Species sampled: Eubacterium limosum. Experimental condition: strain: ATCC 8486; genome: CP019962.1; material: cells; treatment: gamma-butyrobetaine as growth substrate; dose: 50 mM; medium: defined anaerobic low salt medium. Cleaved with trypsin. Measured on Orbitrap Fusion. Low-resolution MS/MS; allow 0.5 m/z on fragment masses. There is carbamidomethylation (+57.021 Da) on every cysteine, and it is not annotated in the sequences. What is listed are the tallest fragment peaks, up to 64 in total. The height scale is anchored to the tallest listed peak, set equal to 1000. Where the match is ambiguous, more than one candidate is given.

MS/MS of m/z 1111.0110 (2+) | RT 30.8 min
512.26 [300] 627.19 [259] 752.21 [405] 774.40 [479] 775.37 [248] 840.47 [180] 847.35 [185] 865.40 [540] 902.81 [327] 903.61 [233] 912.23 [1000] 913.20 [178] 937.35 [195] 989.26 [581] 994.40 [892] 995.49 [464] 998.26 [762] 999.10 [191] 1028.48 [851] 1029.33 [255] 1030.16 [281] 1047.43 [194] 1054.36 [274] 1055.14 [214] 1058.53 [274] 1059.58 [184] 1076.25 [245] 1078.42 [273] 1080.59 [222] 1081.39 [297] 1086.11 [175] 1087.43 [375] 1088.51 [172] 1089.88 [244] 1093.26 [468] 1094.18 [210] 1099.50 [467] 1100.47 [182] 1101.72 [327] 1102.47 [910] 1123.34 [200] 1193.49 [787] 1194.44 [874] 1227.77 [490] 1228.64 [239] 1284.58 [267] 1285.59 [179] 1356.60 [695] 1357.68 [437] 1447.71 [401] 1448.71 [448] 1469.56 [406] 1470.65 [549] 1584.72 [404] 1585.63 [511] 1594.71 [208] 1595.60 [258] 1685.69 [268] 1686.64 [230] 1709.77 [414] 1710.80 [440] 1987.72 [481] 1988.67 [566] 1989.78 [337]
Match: IIGDHTDLYAQGYFDYDSK, very high, 99%
PTMs: none
Molecular formula: C101H141N23O34
Calculated mass: 2220.0011 Da
Explained intensity: 56%
Cleavages seen: 13 of 18
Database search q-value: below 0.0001
Protein: Pyruvate:ferredoxin oxidoreductase (nifJ, A0AAC9W427)
Protein positions: 439-457
Assigned peaks:
512.26 y4
627.19 y5
774.40 y6
937.35 y7
994.40 y8
1193.49 y10
1356.60 y11
1469.56 y12
1584.72 y13
1685.69 y14
1054.36 y18^2
752.21 b7
865.40 b8
1028.48 b9
1099.50 b10
1284.58 b12
1447.71 b13
1594.71 b14
1709.77 b15
1987.72 b17
847.35 b8-H2O
1102.47 precursor-H2O^2
775.37 y6 isotope
995.49 y8 isotope
1029.33 b9 isotope
1100.47 b10 isotope
1285.59 b12 isotope
1357.68 y11 isotope
1448.71 b13 isotope
1595.60 b14 isotope
1686.64 y14 isotope
1710.80 b15 isotope
1988.67 b17 isotope